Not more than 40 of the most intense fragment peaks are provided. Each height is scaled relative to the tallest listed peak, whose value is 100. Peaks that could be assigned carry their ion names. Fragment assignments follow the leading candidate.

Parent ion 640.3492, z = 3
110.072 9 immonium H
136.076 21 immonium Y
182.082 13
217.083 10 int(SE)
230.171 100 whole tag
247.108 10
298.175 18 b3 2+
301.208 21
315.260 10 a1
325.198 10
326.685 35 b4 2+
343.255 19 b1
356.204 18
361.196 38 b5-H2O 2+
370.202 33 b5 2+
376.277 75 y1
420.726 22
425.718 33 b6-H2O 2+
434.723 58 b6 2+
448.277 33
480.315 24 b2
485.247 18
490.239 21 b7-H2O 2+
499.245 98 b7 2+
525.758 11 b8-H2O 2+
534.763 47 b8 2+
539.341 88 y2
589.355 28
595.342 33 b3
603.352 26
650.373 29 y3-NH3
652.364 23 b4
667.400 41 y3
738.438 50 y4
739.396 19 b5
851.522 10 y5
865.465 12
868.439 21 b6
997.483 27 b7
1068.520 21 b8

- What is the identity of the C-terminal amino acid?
  Lysine, written K.

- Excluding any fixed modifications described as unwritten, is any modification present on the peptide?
  Yes, it bears a TMT 6/10/11-plex tag on the N-terminus, deamidation on N3 and a TMT 6/10/11-plex tag on K13.

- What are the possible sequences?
  (+229.16)-IHN(+0.98)GSEEALAQYK(+229.16)
Conf.: 0.99

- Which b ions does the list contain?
  b1, b2, b3, b4, b5, b6, b7 and b8.

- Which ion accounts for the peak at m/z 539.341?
  mz=539.341; ion=y2; description=the last 2 residues (YK), charge 1+

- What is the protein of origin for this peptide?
  N-acetylneuraminate (7)9-O-acetyltransferase (Casd1, Q7TN73), residues 173 to 185.

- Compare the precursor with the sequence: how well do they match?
  Calc. m/z 640.3473, error +2.9 ppm.